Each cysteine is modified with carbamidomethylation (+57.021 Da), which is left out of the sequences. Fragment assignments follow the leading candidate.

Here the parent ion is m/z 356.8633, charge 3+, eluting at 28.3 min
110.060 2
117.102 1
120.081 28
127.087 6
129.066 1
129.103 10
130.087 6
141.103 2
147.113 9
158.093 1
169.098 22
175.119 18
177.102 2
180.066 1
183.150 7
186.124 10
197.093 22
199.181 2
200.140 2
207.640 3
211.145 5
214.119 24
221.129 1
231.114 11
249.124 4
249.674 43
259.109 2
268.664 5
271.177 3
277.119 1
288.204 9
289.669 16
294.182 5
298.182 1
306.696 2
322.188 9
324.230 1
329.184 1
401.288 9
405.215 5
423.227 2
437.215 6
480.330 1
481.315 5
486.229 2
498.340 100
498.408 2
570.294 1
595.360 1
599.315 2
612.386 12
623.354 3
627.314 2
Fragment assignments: 147.113 y1+, 294.182 y2+, 423.227 y3+, 570.294 y4+, 627.314 y5+, 200.140 b2+, 329.184 b3+, 129.103 y1-H2O+, 130.087 y1-NH3+, 405.215 y3-H2O+, 120.081 imm(F)
What it could be:
- AKELGFEFK	good
Modified residues: none; Theoretical neutral mass: 1067.5651 Da; Mass error: +2.7 ppm; Matched intensity: 15%; Bond coverage: 7 of 8; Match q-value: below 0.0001; Residues the ladder does not order: A1-K2

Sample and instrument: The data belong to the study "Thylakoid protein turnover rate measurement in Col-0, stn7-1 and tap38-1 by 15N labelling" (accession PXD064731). The material is from Arabidopsis thaliana. Sample details: strain: Col-0; genotype: wild type; treatment: 15N metabolic labelling. The enzyme used for digestion was trypsin. Which instrument and fragmentation? Orbitrap Exploris 240 and HCD.